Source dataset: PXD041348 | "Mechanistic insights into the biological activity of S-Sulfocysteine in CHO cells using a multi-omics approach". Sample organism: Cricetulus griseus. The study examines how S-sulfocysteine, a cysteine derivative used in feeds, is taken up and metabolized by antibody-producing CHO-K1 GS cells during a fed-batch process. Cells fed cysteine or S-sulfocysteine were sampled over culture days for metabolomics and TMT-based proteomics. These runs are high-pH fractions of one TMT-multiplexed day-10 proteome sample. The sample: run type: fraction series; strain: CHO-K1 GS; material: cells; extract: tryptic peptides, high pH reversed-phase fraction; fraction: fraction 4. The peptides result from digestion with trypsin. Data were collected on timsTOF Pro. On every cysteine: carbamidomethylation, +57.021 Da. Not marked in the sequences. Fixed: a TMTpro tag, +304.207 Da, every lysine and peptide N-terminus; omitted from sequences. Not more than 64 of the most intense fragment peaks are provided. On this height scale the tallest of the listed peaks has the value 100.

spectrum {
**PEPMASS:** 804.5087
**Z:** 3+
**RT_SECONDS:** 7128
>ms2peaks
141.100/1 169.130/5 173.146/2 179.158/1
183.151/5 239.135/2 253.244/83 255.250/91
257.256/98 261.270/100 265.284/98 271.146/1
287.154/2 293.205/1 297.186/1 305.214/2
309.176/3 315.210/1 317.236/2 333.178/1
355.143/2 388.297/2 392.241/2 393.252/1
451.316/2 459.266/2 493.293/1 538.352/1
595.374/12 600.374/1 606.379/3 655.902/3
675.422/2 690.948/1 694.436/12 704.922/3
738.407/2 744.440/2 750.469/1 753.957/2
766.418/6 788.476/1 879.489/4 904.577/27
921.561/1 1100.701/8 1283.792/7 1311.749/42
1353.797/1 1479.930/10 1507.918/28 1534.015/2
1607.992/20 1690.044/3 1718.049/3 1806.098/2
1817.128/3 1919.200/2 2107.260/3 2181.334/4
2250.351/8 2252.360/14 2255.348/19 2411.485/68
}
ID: STLCLKPVPIVGSK (prob. 90%)
PTMs: only the fixed ones
Elemental formula: C91[13C]21H194N20[15N]6O28S
Neutral mass: 2410.504 Da
Residues the ladder does not order: P9-I10
Annotated peaks: 451.316 (y1) | 538.352 (y2) | 595.374 (y3) | 694.436 (y4) | 904.577 (y6) | 1100.701 (y8) | 1806.098 (y11) | 1919.200 (y12) | 392.241 (b1) | 493.293 (b2) | 606.379 (b3) | 766.418 (b4) | 879.489 (b5) | 704.922 (b7++) | 1507.918 (b8) | 1718.049 (b10) | 1817.128 (b11) | 1690.044 (a10) | 2411.485 (precursor) | 305.214 (tag ion)